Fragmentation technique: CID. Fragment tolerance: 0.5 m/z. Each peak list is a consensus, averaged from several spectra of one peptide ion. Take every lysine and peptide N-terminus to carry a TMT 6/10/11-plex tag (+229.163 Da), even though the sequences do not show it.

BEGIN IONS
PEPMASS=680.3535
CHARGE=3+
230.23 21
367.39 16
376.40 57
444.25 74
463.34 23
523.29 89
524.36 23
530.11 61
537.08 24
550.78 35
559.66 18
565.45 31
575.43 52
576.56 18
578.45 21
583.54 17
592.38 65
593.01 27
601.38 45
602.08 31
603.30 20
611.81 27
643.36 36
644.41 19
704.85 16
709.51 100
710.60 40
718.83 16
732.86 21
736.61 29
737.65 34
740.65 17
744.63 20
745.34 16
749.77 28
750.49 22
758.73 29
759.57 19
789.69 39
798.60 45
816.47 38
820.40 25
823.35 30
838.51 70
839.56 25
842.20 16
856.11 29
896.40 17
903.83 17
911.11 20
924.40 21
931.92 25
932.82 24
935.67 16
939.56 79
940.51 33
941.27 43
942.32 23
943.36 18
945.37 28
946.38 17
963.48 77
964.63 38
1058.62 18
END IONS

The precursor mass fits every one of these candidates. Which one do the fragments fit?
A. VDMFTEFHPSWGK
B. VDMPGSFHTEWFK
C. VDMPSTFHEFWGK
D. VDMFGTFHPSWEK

Option B, VDMPGSFHTEWFK. The matched b and y ions number 9 for A, 15 for B, 8 for C and 6 for D.

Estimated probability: 99%
Fragment ions: 376.40: y(1), 444.25: b(2), 523.29: y(2), 524.36: y(2) 13C, 550.78: b(8)²⁺, 575.43: b(3), 576.56: b(3) 13C, 601.38: b(9)²⁺, 709.51: y(3), 710.60: y(3) 13C, 732.86: y(10)²⁺, 798.60: y(11)²⁺, 816.47: b(6), 838.51: y(4), 839.56: y(4) 13C, 856.11: y(12)²⁺, 939.56: y(5), 940.51: y(5) 13C, 963.48: b(7), 964.63: b(7) 13C, 1058.62: y(6)-H2O